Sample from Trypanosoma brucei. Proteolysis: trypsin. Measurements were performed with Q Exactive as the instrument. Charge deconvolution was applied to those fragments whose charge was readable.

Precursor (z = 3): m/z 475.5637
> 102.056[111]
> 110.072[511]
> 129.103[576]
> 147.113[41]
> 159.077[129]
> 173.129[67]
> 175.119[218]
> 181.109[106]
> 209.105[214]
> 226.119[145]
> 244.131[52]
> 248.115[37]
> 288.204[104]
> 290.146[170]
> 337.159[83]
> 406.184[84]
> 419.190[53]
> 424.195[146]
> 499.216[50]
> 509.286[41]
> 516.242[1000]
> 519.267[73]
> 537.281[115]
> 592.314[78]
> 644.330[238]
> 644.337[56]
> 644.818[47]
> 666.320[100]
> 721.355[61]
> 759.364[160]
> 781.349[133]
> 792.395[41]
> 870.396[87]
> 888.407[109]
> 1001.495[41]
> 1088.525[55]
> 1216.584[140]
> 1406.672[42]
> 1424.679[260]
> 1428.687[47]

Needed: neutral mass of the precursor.
Using (m/z − 1.00728) × 3, the mass is 1423.669 Da.

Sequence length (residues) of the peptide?
It has 13 residues.

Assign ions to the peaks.
y1 +R at 175.119, y2 +D at 290.146, y3 +E at 419.190, y4 +P at 516.242, y5 +K at 644.337, y6 +D at 759.364, y7 +E at 888.407, y8 +L at 1001.495, y9 +S at 1088.525, y11 +GA at 1216.584, b2 +HA at 209.105, b4 +GA at 337.159, b5 +S at 424.195, b6 +L at 537.281, b7 +E at 666.320, b8 +D at 781.349, y4-NH3 at 499.216, y7-H2O at 870.396, b3-H2O at 248.115, b5-H2O at 406.184, b6-H2O at 519.267, a2 at 181.109, a6 at 509.286, parent at 1424.679, int. AS at 159.077, int. DK at 244.131, imm E at 102.056, imm H at 110.072

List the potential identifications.
HAGASLEDKPEDR
ID confidence: 99%

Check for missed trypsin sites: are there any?
There are none.

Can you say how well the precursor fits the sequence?
We calculate m/z 475.5637, so the error is +0.1 ppm.